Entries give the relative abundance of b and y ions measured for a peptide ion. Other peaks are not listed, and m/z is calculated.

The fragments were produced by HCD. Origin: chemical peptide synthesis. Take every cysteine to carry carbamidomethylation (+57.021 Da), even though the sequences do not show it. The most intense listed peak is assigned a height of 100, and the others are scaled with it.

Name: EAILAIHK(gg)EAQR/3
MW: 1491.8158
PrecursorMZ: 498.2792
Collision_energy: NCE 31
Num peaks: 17
175.119 6 y1
201.087 9 b2
303.178 2 y2
314.171 2 b3
373.201 2 y5++
374.215 5 y3
441.731 55 y6++
498.273 40 y7++
503.257 12 y4
533.791 82 y8++
590.333 100 y9++
646.875 23 y10++
682.394 6 y11++
745.395 19 y5
882.454 13 y6
995.538 2 y7
1066.575 2 y8

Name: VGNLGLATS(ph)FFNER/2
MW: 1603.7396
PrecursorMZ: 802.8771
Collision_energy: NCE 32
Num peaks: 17
157.097 8 b2
175.119 17 y1
271.140 100 b3
304.162 7 y2
384.224 12 b4
418.204 15 y3
441.246 19 b5
554.330 7 b6
565.273 19 y4
667.811 6 y11++
712.341 27 y5
879.340 13 y6
980.387 9 y7
1051.424 34 y8
1164.509 14 y9
1221.530 45 y10
1334.614 6 y11

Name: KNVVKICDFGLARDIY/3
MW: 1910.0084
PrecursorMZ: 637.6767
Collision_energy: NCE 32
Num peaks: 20
182.081 38 y1
243.145 12 b2
342.214 8 b3
441.282 23 b4
479.263 15 b8++
566.293 8 y4
569.377 12 b5
637.330 42 y5
637.850 100 b11++
735.874 23 y12++
750.414 31 y6
751.419 15 b13++
785.408 15 y13++
807.436 81 y7
834.943 12 y14++
891.964 15 y15++
954.504 54 y8
1069.531 19 y9
1229.562 23 y10
1342.646 12 y11

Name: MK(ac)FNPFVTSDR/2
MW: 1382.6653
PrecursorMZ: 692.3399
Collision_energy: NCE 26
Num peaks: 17
175.119 5 y1
302.153 76 b2
377.178 7 y3
411.211 4 y7++
449.222 24 b3
468.233 1 y8++
478.226 24 y4
563.265 15 b4
577.294 7 y5
626.820 11 y10++
724.362 5 y6
807.386 2 b6
821.415 79 y7
906.454 5 b7
935.458 44 y8
1082.526 100 y9
1252.632 3 y10

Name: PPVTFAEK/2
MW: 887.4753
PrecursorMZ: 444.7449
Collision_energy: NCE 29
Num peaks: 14
147.113 44 y1
195.113 4 b2
276.155 12 y2
294.181 10 b3
347.193 8 y3
395.229 3 b4
396.219 66 y7++
494.261 7 y4
542.297 4 b5
595.309 41 y5
613.334 14 b6
694.377 23 y6
742.377 17 b7
791.430 100 y7

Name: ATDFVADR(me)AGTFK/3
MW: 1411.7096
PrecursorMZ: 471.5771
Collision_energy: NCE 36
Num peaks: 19
147.113 60 y1
173.092 36 b2
288.119 9 b3
294.181 30 y2
347.206 9 y6++
395.229 4 y3
404.719 2 y7++
440.238 42 y8++
452.250 6 y4
489.772 52 y9++
523.287 10 y5
563.306 40 y10++
620.820 38 y11++
671.344 6 y12++
693.404 22 y6
808.431 22 y7
879.468 100 y8
978.537 40 y9
1125.605 5 y10

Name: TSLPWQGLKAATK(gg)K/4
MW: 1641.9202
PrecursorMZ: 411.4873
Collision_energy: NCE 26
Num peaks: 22
147.113 5 y1
189.087 20 b2
291.855 1 y7+++
302.171 4 b3
316.690 2 y5++
380.737 10 y6++
389.251 4 y2
399.224 5 b4
437.279 10 y7++
447.926 100 y11+++
465.790 42 y8++
485.621 10 y12+++
490.298 6 y3
529.819 18 y9++
561.336 11 y4
585.303 2 b5
622.859 28 y10++
632.373 20 y5
671.385 42 y11++
760.468 4 y6
930.573 3 y8
1058.632 2 y9

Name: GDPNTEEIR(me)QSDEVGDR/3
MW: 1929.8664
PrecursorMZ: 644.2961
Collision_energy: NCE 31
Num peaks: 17
173.056 11 b2
175.119 11 y1
347.167 4 y3
446.236 9 y4
485.199 2 b5
538.260 15 y9++
575.278 21 y5
594.802 28 y10++
659.323 32 y11++
690.305 4 y6
723.845 53 y12++
774.368 100 y13++
777.337 4 y7
792.860 2 b14++
831.390 100 y14++
879.916 68 y15++
905.396 2 y8

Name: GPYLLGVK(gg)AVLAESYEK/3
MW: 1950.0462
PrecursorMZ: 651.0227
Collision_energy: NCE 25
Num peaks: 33
147.113 5 y1
155.081 17 b2
276.155 3 y2
318.145 37 b3
363.669 2 y6++
420.211 8 y7++
431.229 27 b4
439.219 5 y3
469.745 3 y8++
471.774 2 b8++
507.293 7 b9++
526.251 16 y4
544.313 33 b5
556.827 6 b10++
601.334 8 b6
613.369 6 b11++
626.333 37 y10++
655.293 29 y5
675.867 13 y11++
700.403 24 b7
704.378 52 y12++
726.330 87 y6
760.920 54 y13++
817.462 23 y14++
839.415 100 y7
898.993 18 y15++
938.483 24 y8
942.541 6 b8
1009.520 31 y9
1013.578 17 b9
1112.646 13 b10
1251.658 5 y10
1407.748 1 y12

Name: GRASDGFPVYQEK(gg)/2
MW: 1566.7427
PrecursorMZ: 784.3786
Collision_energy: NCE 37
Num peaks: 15
214.130 4 b2
261.156 72 y1
390.198 21 y2
394.688 13 b8++
487.226 100 b5
518.257 4 y3
544.247 27 b6
681.320 8 y4
691.316 96 b7
788.369 13 b8
877.441 10 y6
887.437 80 b9
1050.500 35 b10
1178.559 25 b11
1307.601 16 b12